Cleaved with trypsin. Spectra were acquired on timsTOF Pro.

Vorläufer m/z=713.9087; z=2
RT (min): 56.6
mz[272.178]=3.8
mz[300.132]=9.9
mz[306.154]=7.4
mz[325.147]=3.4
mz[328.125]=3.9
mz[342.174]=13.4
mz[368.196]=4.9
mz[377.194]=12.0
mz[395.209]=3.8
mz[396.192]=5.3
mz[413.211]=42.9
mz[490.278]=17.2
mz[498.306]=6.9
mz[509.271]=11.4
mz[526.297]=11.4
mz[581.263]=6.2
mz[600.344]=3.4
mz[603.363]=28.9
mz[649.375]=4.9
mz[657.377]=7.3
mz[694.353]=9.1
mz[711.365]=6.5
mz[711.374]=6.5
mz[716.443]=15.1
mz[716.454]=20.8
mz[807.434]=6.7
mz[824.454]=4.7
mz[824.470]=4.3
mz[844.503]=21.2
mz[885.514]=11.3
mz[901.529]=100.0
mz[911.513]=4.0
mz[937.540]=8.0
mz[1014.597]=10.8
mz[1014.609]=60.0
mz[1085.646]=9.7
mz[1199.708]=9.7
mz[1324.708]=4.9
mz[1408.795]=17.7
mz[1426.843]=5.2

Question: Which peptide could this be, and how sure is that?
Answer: INNALGQILLAMR
Est. probability: 0.99
Also possible: none

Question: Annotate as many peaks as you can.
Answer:
  306.154 y2+ +MR
  377.194 y3+ +A
  490.278 y4+ +L
  603.363 y5+ +L
  716.454 y6+ +I
  844.503 y7+ +Q
  901.529 y8+ +G
  1014.609 y9+ +L
  1085.646 y10+ +A
  1199.708 y11+ +N
  600.344 y11++
  657.377 y12++ +N
  342.174 b3+ +INN
  413.211 b4+ +A
  526.297 b5+ +L
  711.374 b7+ +GQ
  824.470 b8+ +I
  937.540 b9+ +L
  325.147 b3-NH3+
  395.209 b4-H2O+
  396.192 b4-NH3+
  509.271 b5-NH3+
  694.353 b7-NH3+
  807.434 b8-NH3+
  300.132 int(NNA)